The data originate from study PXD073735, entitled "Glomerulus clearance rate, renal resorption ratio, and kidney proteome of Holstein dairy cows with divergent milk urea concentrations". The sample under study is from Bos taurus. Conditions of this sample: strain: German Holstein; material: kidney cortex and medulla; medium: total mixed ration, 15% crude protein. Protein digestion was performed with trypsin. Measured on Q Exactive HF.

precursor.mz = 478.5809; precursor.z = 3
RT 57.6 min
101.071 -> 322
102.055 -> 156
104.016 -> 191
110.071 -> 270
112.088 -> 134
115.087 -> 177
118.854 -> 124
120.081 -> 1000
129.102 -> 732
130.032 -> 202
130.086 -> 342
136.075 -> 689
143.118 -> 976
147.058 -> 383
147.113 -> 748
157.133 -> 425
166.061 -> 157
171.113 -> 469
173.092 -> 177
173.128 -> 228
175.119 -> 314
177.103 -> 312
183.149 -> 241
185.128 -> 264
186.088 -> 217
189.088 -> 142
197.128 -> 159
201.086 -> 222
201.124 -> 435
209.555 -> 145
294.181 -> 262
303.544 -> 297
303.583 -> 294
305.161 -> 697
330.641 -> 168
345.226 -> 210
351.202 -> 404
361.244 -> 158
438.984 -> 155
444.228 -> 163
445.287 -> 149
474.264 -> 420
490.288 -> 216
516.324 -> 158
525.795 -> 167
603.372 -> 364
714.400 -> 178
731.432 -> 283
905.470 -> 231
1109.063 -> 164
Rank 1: GLAESAC[Propionamide]QLETLK
Conf.: confident
PTMs: propionamide on C7
Theoretical neutral mass: 1432.7232 Da
Matched intensity: 33%
Observed mass: 1432.721 Da
Fragment annotation: Imm-Q 101.071, Imm-E 102.055, y1-H2O 129.102, y1-NH3 130.086, a2 143.118, y1 147.113, b2 171.113, y3 361.244, y4 490.288, y5 603.372, y6-NH3 714.400, y6 731.432, y7 905.470